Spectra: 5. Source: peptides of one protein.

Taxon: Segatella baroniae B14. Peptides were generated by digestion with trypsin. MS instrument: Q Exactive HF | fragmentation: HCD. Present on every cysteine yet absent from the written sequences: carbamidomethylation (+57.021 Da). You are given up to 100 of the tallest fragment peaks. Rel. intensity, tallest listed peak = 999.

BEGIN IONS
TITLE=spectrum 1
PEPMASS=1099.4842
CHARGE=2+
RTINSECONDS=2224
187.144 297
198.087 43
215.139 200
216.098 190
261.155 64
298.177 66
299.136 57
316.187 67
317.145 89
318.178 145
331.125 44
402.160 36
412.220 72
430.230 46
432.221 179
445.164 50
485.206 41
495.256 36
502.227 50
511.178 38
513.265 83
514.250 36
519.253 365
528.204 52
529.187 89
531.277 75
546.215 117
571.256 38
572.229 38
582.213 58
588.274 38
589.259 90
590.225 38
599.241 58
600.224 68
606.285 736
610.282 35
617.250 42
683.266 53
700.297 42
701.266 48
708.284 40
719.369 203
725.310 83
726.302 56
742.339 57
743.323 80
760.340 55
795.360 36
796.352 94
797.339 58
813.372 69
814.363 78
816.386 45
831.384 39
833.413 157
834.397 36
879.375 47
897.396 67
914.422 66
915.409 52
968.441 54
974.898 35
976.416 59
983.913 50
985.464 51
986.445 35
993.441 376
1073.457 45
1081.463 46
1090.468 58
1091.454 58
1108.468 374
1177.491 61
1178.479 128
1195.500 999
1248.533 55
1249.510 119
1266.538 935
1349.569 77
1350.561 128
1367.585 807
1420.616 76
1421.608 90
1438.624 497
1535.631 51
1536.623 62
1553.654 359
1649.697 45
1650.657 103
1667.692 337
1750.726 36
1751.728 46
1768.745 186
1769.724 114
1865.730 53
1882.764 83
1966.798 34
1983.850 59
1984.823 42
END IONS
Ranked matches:
#1 TLTNTNDATASDCNLSSNGNK [99%]
Labelled peaks: y2 261.155; y3 318.178; y4 432.221; y5 519.253; y6 606.285; y7 719.369; y8 833.413; y9 993.441; y10 1108.468; y11 1195.500; y12 1266.538; y13 1367.585; y14 1438.624; y15 1553.654; y16 1667.692; y17 1768.745; b2 215.139; b3 316.187; b4 430.230; b5 531.277; b8 831.384; y5-NH3 502.227; y6-H2O 588.274; y6-NH3 589.259; y8-NH3 816.386; y9-NH3 976.416; y11-H2O 1177.491; y11-NH3 1178.479; y12-H2O 1248.533; y12-NH3 1249.510; y13-H2O 1349.569; y13-NH3 1350.561; y14-H2O 1420.616; y14-NH3 1421.608; y15-H2O 1535.631; y15-NH3 1536.623; y16-NH3 1650.657; y17-H2O 1750.726; y17-NH3 1751.728; y19-NH3 1966.798; y19-NH3(2+) 983.913; b3-H2O 298.177; b4-H2O 412.220; b5-H2O 513.265; b5-NH3 514.250; b7-H2O 742.339; b7-NH3 743.323; b8-H2O 813.372; b8-NH3 814.363; b9-H2O 914.422; b9-NH3 915.409; b10-H2O 985.464; b10-NH3 986.445; a2 187.144; int(TN-H2O) 198.087; int(TN) 216.098; int(TNT-H2O) 299.136; int(TNT) 317.145; int(TND) 331.125; int(TNDA) 402.160; int(NTND) 445.164

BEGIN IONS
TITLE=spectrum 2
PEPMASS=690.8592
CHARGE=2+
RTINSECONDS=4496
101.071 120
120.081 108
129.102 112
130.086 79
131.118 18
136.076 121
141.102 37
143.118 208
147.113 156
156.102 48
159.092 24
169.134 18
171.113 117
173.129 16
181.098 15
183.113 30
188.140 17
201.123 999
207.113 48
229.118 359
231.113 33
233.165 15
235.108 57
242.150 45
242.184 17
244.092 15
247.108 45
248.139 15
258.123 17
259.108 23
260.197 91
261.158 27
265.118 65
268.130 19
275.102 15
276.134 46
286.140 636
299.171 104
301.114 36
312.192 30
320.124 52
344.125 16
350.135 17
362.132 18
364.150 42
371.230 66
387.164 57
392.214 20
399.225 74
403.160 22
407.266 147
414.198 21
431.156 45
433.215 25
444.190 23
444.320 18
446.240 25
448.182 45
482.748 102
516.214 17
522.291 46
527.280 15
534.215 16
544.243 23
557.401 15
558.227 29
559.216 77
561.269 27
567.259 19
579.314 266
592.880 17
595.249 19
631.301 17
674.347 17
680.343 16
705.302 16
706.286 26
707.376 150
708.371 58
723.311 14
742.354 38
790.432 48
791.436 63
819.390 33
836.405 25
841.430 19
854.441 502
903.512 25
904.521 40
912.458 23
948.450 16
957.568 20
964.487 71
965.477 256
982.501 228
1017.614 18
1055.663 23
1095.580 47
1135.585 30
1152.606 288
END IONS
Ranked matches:
#1 DIGLQFQGDFLK [99%]
Labelled peaks: y1 147.113; y2 260.197; y3 407.266; y4 522.291; y5 579.314; y6 707.376; y7 854.441; y8 982.501; y9 1095.580; y10 1152.606; b2 229.118; b3 286.140; b4 399.225; b5 527.280; b6 674.347; y1-H2O 129.102; y1-NH3 130.086; y8-H2O 964.487; y8-NH3 965.477; y8-H2O(2+) 482.748; y10-NH3 1135.585; b3-H2O 268.130; a2 201.123; a4 371.230; int(IG-CO) 143.118; int(IG) 171.113; int(FL-CO) 233.165; int(LQ) 242.150; int(QF-CO) 248.139; int(FL) 261.158; int(QF) 276.134; int(GLQ) 299.171; int(QGD) 301.114; int(GDF) 320.124; int(GLQF) 446.240; int(FQGD) 448.182; immonium Q 101.071; immonium F 120.081
Likely also present: YAELLGEVLGSTK (2+), giving b2 235.108; b3 364.150; y4 392.214; y8 790.432; y9 903.512

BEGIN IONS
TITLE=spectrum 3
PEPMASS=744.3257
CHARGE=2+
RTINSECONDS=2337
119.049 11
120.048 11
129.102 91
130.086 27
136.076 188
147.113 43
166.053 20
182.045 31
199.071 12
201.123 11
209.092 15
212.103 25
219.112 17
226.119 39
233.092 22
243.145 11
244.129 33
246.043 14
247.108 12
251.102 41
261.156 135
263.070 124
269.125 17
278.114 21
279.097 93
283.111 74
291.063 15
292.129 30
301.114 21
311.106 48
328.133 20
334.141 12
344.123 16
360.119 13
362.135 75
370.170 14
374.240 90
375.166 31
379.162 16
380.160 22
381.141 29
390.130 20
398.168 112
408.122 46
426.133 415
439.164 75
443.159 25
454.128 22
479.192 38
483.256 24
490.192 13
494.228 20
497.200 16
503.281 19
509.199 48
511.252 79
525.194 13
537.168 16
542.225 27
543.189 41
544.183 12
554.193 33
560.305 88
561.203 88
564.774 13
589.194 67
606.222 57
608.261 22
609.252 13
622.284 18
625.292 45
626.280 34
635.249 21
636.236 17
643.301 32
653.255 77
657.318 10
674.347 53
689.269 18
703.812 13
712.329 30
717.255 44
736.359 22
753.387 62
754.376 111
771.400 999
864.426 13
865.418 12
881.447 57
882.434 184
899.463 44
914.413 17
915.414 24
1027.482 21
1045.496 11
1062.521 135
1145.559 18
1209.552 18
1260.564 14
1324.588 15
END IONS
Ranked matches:
#1 YDM[Oxidation]YQPNGEINK [99%]
Labelled peaks: y1 147.113; y2 261.156; y3 374.240; y4 503.281; y5 560.305; y6 674.347; y7 771.400; y8 899.463; y9 1062.521; y10 1209.552; y11 1324.588; b2 279.097; b3 426.133; b4 589.194; b5 717.255; y1-H2O 129.102; y1-NH3 130.086; y2-H2O 243.145; y2-NH3 244.129; y6-NH3 657.318; y7-H2O 753.387; y7-NH3 754.376; y8-H2O 881.447; y8-NH3 882.434; y9-NH3 1045.496; y10-CH4SO 1145.559; b3-CH4SO 362.135; b3-H2O 408.122; b4-CH4SO 525.194; b5-CH4SO 653.255; a2 251.102; a4 561.203; parent-CH4SO(2+) 712.329; int(PN) 212.103; int(QP) 226.119; int(DM[Oxidation]) 263.070; int(PNG) 269.125; int(M[Oxidation]Y-CO) 283.111; int(YQ) 292.129; int(NGE) 301.114; int(M[Oxidation]Y) 311.106; int(PNGE) 398.168; int(M[Oxidation]YQ) 439.164; int(PNGEI) 511.252; int(DM[Oxidation]YQ) 554.193; int(PNGEIN) 625.292; immonium Y 136.076

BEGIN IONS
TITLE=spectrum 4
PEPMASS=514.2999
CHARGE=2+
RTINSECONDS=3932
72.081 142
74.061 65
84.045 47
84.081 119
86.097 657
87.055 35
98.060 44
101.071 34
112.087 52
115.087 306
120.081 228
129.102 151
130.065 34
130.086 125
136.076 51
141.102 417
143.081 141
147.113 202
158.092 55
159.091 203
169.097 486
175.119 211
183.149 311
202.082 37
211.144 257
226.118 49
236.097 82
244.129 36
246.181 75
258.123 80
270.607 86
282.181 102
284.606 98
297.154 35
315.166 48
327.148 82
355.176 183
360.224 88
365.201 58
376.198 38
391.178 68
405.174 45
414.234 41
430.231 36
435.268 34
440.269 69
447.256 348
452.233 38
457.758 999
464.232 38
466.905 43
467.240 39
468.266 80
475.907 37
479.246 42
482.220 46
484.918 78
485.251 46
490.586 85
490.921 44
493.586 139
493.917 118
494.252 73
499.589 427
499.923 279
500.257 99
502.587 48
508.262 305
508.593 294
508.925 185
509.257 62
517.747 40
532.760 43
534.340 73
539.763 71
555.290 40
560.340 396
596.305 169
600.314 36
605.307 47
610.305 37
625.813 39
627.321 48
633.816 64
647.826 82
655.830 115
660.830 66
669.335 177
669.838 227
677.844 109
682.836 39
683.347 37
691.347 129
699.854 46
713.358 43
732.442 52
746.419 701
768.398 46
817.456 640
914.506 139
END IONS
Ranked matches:
#1 LPAWLSNVK [99%]
Labelled peaks: y1 147.113; y2 246.181; y3 360.224; y4 447.256; y5 560.340; y6 746.419; y7 817.456; y8 914.506; y8(2+) 457.758; b2 211.144; b3 282.181; y1-H2O 129.102; y1-NH3 130.086; y4-NH3 430.231; y6-NH3(2+) 365.201; a2 183.149; int(PA-CO) 141.102; int(PA) 169.097; int(SN) 202.082; int(AW) 258.123; int(LSN-H2O) 297.154; int(LSN) 315.166; int(PAW) 355.176; int(LSNV) 414.234; int(PAWLS) 555.290; int(PAWLSN) 669.335; immonium V 72.081; immonium K-NH3 84.081; immonium L/I 86.097; immonium N 87.055; immonium W 159.091

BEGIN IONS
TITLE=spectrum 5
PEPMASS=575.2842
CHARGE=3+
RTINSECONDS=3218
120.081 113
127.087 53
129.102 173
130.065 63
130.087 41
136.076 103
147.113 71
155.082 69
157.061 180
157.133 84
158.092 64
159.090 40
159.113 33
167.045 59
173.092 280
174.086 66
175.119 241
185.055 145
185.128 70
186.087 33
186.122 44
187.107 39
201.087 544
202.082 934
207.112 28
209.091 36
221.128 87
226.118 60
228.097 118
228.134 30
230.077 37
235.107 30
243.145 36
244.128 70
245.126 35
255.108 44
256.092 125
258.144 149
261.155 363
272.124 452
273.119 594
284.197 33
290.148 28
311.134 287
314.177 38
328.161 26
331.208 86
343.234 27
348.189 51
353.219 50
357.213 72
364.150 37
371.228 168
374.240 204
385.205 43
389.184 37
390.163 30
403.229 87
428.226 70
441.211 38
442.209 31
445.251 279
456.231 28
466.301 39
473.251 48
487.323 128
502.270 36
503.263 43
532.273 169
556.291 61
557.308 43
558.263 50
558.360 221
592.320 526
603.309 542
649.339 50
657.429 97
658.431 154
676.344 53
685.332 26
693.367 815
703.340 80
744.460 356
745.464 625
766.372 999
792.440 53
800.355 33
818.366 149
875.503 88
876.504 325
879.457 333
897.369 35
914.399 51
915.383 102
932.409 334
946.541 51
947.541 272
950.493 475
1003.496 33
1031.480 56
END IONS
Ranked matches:
#1 KGTWTEDNVTFNGVR [99%]
Labelled peaks: y1 175.119; y3 331.208; y4 445.251; y5 592.320; y6 693.367; y7 792.440; b2 186.122; b4 473.251; b6 703.340; b7 818.366; b8 932.409; b9 1031.480; y1-NH3 158.092; y4-NH3 428.226; y6-NH3 676.344; y9-H2O 1003.496; b5-H2O 556.291; b6-H2O 685.332; b7-H2O 800.355; b8-H2O 914.399; b8-NH3 915.383; int(VTF) 348.189; int(TWT) 389.184; immonium F 120.081; immonium W 159.090
Likely also present: SNAMSVALINK (2+), giving y1 147.113; b2 202.082; y2 261.155; b3 273.119; y3 374.240; y4 487.323; y5 558.360; y6 657.429; y7 744.460; y8 875.503; y9 946.541

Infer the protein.
OprO/OprP family protein (PBR_2217, D8DWY9).

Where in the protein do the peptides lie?
LPAWLSNVK (23-31), DIGLQFQGDFLK (154-165), KGTWTEDNVTFNGVR (222-236), TLTNTNDATASDCNLSSNGNK (271-291), YDMYQPNGEINK (314-325).

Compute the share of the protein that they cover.
Sequence coverage is 19% (69 of 372 residues).